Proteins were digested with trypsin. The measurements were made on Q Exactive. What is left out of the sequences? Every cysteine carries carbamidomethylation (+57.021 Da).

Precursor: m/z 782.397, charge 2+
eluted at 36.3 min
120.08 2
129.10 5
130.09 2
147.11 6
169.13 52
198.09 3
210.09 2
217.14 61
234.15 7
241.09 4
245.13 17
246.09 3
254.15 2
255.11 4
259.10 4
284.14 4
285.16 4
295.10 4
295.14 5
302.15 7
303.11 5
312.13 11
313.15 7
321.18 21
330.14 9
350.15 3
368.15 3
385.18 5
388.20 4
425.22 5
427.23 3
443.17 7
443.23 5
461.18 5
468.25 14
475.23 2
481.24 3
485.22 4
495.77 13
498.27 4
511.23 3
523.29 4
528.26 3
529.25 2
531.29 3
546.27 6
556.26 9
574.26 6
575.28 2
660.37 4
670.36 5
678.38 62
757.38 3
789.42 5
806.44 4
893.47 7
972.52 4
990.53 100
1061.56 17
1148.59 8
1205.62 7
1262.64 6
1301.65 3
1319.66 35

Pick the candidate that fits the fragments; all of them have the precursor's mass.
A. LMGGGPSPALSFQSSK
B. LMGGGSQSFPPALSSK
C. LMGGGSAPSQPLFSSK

C, that is, LMGGGSAPSQPLFSSK. Matched b and y ions by option: 9 for A, 11 for B and 17 for C.

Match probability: 0.99
Annotated peaks:
| m/z | ion |
|---|---|
| 120.08 | immonium F |
| 129.10 | y1-H2O |
| 130.09 | y1-NH3 |
| 147.11 | y1 |
| 217.14 | a2 |
| 234.15 | y2 |
| 245.13 | b2 |
| 246.09 | internal-MGG |
| 259.10 | internal-GGGS |
| 295.14 | internal-PSQ-H2O |
| 302.15 | b3 |
| 303.11 | internal-MGGG |
| 313.15 | internal-PSQ |
| 321.18 | y3 |
| 468.25 | y4 |
| 485.22 | b6-H2O |
| 495.77 | y9++ |
| 523.29 | internal-PSQPL |
| 546.27 | a7 |
| 556.26 | b7-H2O |
| 574.26 | b7 |
| 660.37 | y6-H2O |
| 670.36 | internal-PSQPLF |
| 678.38 | y6 |
| 789.42 | y7-NH3 |
| 806.44 | y7 |
| 893.47 | y8 |
| 972.52 | y9-H2O |
| 990.53 | y9 |
| 1061.56 | y10 |
| 1148.59 | y11 |
| 1205.62 | y12 |
| 1262.64 | y13 |
| 1301.65 | y14-H2O |
| 1319.66 | y14 |